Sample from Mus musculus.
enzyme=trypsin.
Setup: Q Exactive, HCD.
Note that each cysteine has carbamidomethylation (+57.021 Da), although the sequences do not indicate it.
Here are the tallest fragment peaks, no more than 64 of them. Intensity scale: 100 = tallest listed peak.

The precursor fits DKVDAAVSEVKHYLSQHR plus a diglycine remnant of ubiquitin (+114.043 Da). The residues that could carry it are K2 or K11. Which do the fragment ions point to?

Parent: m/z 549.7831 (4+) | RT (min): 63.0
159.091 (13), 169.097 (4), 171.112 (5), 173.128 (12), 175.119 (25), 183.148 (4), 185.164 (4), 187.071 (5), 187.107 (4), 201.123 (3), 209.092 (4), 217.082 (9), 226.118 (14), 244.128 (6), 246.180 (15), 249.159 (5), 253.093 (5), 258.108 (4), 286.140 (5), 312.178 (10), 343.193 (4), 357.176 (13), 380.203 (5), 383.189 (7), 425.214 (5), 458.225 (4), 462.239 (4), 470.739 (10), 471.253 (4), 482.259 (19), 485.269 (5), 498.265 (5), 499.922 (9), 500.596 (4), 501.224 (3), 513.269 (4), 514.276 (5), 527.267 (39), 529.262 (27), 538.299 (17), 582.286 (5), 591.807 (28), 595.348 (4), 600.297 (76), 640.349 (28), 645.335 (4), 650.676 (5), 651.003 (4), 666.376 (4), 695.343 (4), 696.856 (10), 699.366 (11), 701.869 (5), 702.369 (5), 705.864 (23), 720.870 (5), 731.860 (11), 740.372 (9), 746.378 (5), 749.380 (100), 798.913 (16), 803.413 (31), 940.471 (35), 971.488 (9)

Modification at K11 explains y8++ at 591.807, b6 at 600.297 and y11++ at 749.380; modification at K2 does not. The modification lies on K11, hence DKVDAAVSEVK(gg)HYLSQHR.

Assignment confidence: very strong, 99%
Fragment annotation: 169.097 -> internal VS-H2O, 171.112 -> internal AV, 173.128 -> internal LS-CO, 175.119 -> y1, 187.071 -> internal DA, 187.107 -> internal VS, 201.123 -> internal LS, 217.082 -> internal SE, 226.118 -> b2-H2O, 244.128 -> b2, 258.108 -> internal DAA, 286.140 -> internal VDA, 312.178 -> y2, 343.193 -> b3, 357.176 -> internal VDAA, 380.203 -> internal K(gg)H, 458.225 -> b4, 470.739 -> y7++, 471.253 -> internal EVK(gg), 499.922 -> y11+++, 527.267 -> y4, 529.262 -> b5, 582.286 -> b6-H2O, 591.807 -> y8++, 600.297 -> b6, 640.349 -> y5, 696.856 -> y10-H2O++, 699.366 -> b7, 705.864 -> y10++, 740.372 -> y11-H2O++, 749.380 -> y11++, 798.913 -> y12++, 803.413 -> y6, 940.471 -> y7